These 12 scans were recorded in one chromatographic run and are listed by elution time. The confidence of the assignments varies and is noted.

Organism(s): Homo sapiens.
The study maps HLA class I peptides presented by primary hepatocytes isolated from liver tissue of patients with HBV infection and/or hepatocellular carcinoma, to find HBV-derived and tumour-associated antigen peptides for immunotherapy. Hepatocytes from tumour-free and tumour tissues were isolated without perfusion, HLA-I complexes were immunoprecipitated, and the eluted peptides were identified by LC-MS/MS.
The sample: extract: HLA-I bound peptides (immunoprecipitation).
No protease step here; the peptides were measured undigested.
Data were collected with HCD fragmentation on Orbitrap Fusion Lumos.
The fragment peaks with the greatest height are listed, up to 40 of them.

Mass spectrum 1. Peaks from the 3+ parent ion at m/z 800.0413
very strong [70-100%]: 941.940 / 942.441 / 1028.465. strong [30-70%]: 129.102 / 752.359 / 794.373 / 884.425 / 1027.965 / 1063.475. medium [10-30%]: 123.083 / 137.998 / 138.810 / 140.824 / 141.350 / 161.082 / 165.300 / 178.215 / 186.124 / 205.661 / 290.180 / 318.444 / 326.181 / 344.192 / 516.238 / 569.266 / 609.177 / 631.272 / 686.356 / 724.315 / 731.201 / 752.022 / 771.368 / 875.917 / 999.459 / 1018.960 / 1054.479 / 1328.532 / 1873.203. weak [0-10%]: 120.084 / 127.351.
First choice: no peptide assigned

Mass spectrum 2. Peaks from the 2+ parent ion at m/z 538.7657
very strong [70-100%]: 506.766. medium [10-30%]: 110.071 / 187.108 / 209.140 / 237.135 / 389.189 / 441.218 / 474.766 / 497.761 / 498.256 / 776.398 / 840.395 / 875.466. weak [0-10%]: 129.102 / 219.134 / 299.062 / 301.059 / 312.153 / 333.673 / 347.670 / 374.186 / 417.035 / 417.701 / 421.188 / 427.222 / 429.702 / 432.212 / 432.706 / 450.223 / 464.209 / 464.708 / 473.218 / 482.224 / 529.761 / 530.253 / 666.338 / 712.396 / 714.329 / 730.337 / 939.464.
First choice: no peptide assigned

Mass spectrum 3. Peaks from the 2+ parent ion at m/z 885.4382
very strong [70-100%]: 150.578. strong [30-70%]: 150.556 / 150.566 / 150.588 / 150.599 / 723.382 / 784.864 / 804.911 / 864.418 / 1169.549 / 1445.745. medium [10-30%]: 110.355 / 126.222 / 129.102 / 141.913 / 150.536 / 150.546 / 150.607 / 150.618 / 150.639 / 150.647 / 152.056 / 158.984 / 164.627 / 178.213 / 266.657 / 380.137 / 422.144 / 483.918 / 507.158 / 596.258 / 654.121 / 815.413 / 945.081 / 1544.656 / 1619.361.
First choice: not identified

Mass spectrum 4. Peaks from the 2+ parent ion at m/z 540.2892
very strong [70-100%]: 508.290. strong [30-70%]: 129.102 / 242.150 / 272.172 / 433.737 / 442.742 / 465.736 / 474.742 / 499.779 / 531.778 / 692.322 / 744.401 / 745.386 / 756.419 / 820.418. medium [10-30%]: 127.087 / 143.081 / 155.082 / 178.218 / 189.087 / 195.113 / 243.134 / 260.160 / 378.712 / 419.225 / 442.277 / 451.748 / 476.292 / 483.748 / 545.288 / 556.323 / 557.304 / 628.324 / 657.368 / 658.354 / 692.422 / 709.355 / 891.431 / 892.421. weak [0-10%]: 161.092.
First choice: none found

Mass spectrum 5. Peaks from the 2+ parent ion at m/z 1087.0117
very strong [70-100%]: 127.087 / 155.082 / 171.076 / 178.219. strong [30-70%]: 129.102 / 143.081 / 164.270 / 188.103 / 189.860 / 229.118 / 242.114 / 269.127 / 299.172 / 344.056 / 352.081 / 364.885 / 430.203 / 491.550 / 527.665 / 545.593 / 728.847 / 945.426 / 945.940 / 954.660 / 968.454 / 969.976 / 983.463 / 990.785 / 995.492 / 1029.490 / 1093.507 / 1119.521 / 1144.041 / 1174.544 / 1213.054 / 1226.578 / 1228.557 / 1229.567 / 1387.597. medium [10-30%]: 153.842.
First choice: none found

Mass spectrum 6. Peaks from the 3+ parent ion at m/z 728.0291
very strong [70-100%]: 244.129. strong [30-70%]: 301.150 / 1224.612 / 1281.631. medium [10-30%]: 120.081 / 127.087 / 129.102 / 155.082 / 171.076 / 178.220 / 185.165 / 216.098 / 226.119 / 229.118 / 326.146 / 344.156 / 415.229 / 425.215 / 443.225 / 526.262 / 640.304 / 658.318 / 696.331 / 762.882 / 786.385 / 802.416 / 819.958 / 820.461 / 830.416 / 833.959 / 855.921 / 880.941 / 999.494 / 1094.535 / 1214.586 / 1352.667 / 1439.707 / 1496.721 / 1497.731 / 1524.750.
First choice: none found

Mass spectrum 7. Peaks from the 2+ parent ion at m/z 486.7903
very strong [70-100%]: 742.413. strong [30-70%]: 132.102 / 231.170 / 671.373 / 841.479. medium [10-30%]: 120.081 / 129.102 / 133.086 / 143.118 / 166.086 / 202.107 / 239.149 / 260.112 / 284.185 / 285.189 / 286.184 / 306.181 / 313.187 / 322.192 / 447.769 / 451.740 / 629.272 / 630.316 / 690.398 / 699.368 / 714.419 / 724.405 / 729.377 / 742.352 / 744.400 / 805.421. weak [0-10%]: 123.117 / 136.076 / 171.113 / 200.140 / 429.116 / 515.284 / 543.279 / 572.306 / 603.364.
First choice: AKLSDGVAVL
Reliability: 95%
PTMs: none
Molecular formula: C43H77N11O14
Bond coverage: 6 of 9
Protein match: 60 kDa heat shock protein, mitochondrial (HSPD1, P10809)
Assigned peaks:
- 742.413: b8
- 132.102: y1
- 671.373: b7
- 231.170: y2
- 841.479: b9
- 724.405: b8-H2O
- 714.419: a8
- 143.118: int. VA-CO
- 171.113: int. VA
- 572.306: b6
- 200.140: b2
- 515.284: b5

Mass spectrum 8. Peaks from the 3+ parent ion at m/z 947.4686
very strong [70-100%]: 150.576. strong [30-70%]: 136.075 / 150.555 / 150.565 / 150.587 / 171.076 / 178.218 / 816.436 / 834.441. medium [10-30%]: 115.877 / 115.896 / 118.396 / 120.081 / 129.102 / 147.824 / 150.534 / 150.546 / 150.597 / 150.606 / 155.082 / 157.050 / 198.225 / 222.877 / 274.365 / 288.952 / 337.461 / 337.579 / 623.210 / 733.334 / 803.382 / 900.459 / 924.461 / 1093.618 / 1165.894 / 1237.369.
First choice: unknown

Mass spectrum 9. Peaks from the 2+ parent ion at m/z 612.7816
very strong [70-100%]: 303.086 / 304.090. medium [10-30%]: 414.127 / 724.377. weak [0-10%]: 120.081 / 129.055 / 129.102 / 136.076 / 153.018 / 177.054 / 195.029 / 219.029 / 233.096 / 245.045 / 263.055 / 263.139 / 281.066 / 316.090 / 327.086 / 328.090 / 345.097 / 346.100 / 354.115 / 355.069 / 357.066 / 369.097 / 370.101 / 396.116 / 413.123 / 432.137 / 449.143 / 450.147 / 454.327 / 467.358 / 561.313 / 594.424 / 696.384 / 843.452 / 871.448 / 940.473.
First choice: none found

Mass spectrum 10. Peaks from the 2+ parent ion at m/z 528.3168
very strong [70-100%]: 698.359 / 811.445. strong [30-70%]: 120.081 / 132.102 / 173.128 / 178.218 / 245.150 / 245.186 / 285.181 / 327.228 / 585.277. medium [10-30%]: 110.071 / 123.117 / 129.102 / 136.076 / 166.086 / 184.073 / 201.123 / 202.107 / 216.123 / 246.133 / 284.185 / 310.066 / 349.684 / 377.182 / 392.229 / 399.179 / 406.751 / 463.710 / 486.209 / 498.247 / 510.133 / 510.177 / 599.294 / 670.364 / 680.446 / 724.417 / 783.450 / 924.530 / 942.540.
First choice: ISNFHVLLL
Reliability: 95%
PTMs: none
Molecular formula: C51H82N12O12
Bond coverage: 6 of 8
Protein match: Formin-binding protein 4 (FNBP4, Q8N3X1)
Assigned peaks:
- 811.445: b7
- 698.359: b6
- 132.102: y1
- 245.186: y2
- 120.081: imm(F)
- 173.128: a2
- 942.540: y8
- 924.530: b8
- 599.294: b5
- 783.450: a7
- 399.179: int. NFH
- 201.123: b2
- 349.684: b6^2
- 498.247: int. NFHV
- 670.364: a6
- 486.209: int. SNFH
- 110.071: imm(H)

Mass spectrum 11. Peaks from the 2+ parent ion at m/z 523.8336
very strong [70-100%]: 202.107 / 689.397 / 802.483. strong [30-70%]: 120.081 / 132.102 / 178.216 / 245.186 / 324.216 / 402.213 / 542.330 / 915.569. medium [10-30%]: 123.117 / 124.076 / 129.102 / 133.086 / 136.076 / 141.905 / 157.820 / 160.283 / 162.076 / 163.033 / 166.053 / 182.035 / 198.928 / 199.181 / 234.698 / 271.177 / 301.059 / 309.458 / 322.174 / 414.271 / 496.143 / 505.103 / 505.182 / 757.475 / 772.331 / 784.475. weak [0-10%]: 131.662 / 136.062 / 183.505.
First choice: KSVVQFLLL
Reliability: 95%
PTMs: none
Molecular formula: C51H87N11O12
Bond coverage: 5 of 8
Protein match: Solute carrier family 22 member 10 (SLC22A10, Q63ZE4)
Assigned peaks:
- 802.483: b7
- 689.397: b6
- 120.081: imm(F)
- 132.102: y1
- 245.186: y2
- 542.330: b5
- 915.569: b8
- 784.475: b7-H2O
- 414.271: b4

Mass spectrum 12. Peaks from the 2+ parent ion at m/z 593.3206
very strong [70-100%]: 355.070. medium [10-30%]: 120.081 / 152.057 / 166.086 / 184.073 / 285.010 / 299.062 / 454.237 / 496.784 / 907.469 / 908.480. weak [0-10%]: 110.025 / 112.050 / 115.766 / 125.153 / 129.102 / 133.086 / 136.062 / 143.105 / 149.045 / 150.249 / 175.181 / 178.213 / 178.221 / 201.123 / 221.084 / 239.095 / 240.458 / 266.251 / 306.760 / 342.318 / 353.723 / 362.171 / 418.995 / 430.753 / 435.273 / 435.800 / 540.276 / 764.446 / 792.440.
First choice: no peptide assigned